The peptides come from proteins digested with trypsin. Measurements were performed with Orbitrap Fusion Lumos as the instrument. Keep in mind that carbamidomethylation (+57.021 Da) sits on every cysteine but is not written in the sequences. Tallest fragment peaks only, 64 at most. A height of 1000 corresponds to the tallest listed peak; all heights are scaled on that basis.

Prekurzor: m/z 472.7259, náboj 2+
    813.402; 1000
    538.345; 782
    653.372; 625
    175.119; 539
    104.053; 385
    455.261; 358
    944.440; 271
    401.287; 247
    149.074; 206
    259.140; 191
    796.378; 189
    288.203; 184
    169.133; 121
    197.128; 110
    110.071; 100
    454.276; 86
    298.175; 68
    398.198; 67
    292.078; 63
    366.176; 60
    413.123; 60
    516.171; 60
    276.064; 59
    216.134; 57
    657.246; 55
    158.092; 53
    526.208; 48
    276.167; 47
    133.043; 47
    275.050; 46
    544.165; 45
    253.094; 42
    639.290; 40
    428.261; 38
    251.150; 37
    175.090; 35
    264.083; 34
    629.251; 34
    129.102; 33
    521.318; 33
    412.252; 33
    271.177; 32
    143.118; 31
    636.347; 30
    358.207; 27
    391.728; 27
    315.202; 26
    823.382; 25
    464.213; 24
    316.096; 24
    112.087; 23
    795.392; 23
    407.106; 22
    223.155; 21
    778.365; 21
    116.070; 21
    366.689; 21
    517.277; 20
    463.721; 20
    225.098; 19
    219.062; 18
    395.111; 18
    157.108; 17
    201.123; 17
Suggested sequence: MCDHLIR
How sure: 99%
Could also be: nothing close
Mods: only the fixed ones; Chemical formula: C38H65N13O11S2; Theoretical neutral mass: 943.4368 Da; Error: +0.5 ppm; Share of listed intensity explained: 75%; Bond coverage: 6 of 6; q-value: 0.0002; Observed mass: 943.437 Da; Stretches of unproven order: none
Interpreted peaks: Imm-M (104.05) | Imm-H (110.07) | Imm-R-NH3 (112.09) | Imm-C(cam) (133.04) | y1-H2O (157.11) | y1-NH3 (158.09) | y1 (175.12) | HL-CO internal (223.16) | DH-CO internal (225.10) | HL internal (251.15) | DH internal (253.09) | a2 (264.08) | y2-NH3 (271.18) | CD internal (276.06) | y2 (288.20) | b2 (292.08) | DHL internal (366.18) | y6-H2O^2 (398.20) | y3 (401.29) | b3 (407.11) | CDH internal (413.12) | prec-H2O^2 (463.72) | prec-NH3^2 (464.21) | a4 (516.17) | y4-NH3 (521.32) | CDHL internal (526.21) | y4 (538.35) | b4 (544.17) | a5 (629.25) | y5-NH3 (636.35) | y5 (653.37) | b5 (657.25) | y6-H2O (795.39) | y6-NH3 (796.38) | y6 (813.40) | prec (944.44)